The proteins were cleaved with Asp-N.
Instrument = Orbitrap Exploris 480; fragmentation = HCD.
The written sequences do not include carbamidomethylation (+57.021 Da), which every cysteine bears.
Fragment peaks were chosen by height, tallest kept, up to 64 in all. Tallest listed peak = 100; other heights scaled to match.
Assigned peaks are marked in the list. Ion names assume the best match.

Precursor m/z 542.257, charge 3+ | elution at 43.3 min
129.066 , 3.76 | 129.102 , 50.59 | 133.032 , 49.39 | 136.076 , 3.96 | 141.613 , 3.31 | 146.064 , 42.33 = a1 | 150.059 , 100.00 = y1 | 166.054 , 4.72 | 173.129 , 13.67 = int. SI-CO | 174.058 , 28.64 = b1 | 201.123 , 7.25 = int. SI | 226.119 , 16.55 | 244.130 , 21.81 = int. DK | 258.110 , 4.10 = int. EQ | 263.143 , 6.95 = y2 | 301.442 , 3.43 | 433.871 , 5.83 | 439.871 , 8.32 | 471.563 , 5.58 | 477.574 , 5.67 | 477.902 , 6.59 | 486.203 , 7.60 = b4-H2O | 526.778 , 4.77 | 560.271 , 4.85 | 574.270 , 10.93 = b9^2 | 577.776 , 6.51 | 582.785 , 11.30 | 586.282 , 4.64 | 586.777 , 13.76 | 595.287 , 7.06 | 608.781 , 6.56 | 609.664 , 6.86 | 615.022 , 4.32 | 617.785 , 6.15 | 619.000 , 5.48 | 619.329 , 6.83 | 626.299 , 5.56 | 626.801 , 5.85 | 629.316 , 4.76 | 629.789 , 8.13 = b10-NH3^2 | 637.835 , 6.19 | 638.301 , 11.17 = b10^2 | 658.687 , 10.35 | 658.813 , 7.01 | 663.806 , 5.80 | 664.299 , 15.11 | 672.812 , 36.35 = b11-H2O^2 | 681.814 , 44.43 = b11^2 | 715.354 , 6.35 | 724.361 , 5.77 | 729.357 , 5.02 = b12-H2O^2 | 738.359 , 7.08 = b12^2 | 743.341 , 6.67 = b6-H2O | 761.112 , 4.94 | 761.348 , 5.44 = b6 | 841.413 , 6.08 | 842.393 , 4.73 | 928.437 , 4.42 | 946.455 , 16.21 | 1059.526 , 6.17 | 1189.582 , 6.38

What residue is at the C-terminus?
Residue: methionine (M).

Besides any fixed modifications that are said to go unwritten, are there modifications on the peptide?
Yes, it carries acetylation on the N-terminus.

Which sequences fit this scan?
[Acetyl]-MDKSKEKEEQSIM - secure

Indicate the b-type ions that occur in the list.
b1, b6, b9, b10, b11 and b12.

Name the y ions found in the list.
y1 and y2.

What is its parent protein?
Cleavage stimulation factor subunit 2 isoform X1 (LOC113505766, A0A7E5WU60), residues 1 to 13.

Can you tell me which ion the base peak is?
It is y1 at m/z 150.059: the last residue (M), charge 1+.